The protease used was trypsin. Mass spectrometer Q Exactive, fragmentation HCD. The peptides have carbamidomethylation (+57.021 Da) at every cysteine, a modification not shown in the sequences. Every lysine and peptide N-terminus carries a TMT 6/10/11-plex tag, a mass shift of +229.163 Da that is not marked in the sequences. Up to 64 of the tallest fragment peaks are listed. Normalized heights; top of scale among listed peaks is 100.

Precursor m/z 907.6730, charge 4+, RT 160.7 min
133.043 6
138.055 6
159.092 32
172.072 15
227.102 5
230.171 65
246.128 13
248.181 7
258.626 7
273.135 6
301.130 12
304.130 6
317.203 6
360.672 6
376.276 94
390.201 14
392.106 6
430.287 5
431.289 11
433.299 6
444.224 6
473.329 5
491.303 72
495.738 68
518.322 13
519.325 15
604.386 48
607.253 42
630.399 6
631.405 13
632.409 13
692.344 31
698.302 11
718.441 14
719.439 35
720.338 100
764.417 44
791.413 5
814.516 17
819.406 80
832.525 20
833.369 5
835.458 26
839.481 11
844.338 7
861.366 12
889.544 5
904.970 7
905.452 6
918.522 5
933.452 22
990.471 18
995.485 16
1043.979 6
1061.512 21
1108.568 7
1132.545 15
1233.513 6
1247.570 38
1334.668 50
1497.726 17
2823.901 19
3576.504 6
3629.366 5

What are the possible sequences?
* CCGLVNGAADWGNNFQHYPELCACLDK, probability 99%

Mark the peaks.
133.043 = immonium C(cam); 159.092 = immonium W; 172.072 = internal NG; 227.102 = internal PE; 230.171 = cleaved tag; 273.135 = internal HY-CO; 301.130 = internal HY; 376.276 = y1; 390.201 = b1; 392.106 = internal CAC; 491.303 = y2; 604.386 = y3; 607.253 = b3; 692.344 = a4; 720.338 = b4; 764.417 = y4; 791.413 = a5; 819.406 = b5; 835.458 = y5; 905.452 = a6; 933.452 = b6; 990.471 = b7; 995.485 = y6; 1061.512 = b8; 1108.568 = y7; 1132.545 = b9; 1247.570 = b10; 1334.668 = y9; 1497.726 = y10